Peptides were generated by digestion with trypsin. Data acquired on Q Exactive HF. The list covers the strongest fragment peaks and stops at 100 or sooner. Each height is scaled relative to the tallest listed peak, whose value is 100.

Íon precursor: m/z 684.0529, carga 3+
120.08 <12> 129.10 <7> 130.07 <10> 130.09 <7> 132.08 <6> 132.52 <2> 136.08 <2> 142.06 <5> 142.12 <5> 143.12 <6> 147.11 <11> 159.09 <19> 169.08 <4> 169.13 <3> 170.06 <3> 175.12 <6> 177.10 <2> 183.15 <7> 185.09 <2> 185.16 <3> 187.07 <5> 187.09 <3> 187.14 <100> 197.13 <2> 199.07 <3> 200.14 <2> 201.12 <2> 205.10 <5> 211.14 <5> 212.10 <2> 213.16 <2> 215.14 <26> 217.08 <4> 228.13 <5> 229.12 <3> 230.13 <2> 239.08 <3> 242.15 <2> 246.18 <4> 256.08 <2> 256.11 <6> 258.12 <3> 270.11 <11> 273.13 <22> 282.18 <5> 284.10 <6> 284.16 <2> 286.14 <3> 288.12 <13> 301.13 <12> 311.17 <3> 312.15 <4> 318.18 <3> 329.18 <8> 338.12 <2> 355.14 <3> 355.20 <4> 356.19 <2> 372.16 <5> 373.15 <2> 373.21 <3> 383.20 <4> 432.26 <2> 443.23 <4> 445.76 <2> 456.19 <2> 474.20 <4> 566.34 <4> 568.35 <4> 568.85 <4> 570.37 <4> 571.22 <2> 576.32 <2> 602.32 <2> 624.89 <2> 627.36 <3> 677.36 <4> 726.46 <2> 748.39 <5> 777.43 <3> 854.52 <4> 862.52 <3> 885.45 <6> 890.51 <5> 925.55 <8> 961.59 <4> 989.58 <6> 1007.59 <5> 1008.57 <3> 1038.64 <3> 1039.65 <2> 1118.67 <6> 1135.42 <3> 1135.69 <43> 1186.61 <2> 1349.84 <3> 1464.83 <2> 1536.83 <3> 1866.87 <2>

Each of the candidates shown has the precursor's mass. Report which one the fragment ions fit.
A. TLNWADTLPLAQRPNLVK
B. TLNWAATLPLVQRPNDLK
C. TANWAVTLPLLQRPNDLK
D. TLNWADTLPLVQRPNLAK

The answer is A, TLNWADTLPLAQRPNLVK.

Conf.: 99%
Ion assignments:
y1-H2O: 129.10
y1-NH3: 130.09
y1: 147.11
imm(W): 159.09
int. LP-CO: 183.15
int. LV-CO: 185.16
int. AD: 187.07
a2: 187.14
b2-H2O: 197.13
int. DT-H2O: 199.07
int. LN-CO: 200.14
int. LP: 211.14
int. PN: 212.10
int. LV: 213.16
b2: 215.14
int. DT: 217.08
int. LN: 228.13
int. WA-CO: 230.13
y2: 246.18
int. WA: 258.12
int. ADT-H2O: 270.11
int. NW-CO: 273.13
int. PLA: 282.18
int. ADT: 288.12
int. NW: 301.13
b3-H2O: 311.17
b3-NH3: 312.15
b3: 329.18
int. NWA: 372.16
int. WAD: 373.15
int. WADT: 474.20
int. PLAQR: 566.34
y10 2+: 568.35
y10 2+ iso1: 568.85
y5: 570.37
y11 2+: 624.89
y6: 726.46
y7: 854.52
y8: 925.55
y9: 1038.64
y10-NH3: 1118.67
y10: 1135.69
y12: 1349.84
y13: 1464.83